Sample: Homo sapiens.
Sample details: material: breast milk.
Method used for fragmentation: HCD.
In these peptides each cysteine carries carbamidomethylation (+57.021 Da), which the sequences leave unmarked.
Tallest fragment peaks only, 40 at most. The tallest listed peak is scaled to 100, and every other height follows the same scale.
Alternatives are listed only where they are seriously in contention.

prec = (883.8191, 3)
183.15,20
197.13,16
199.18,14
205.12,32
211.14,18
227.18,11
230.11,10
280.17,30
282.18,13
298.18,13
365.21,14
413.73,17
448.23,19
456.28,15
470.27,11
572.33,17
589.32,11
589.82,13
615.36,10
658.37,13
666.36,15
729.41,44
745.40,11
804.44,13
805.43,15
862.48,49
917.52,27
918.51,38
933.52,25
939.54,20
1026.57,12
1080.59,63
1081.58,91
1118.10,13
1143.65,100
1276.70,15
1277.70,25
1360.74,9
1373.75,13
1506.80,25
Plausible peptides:
- LLNPTHQIYPVTQ[+0.9840]PLAPVHNPISV: 95%
Protein: Beta-casein (CSN2, P05814) | Protein positions: 203-226 | Taxon: Homo sapiens | Observed mass: 2648.435 Da | Stretches of unproven order: N3-Q7, T12-Q13, P14-L15, P17-V18, H19-N20, P21-I22, S23-V24
Peak annotations: 183.15 (PL-CO internal), 197.13 (PV internal), 199.18 (a2), 205.12 (y2), 211.14 (PL internal), 227.18 (b2), 280.17 (PVT-H2O internal), 282.18 (PLA internal), 298.18 (PVT internal), 448.23 (PVHN internal), 572.33 (y11 2+), 589.32 (b10 2+), 615.36 (PLAPVH internal), 658.37 (b6-H2O), 666.36 (y6), 804.44 (b7), 862.48 (y8), 917.52 (b8), 933.52 (y9), 1080.59 (b9), 1118.10 (b20 2+), 1143.65 (y11), 1276.70 (b11), 1373.75 (y13), 1506.80 (b13)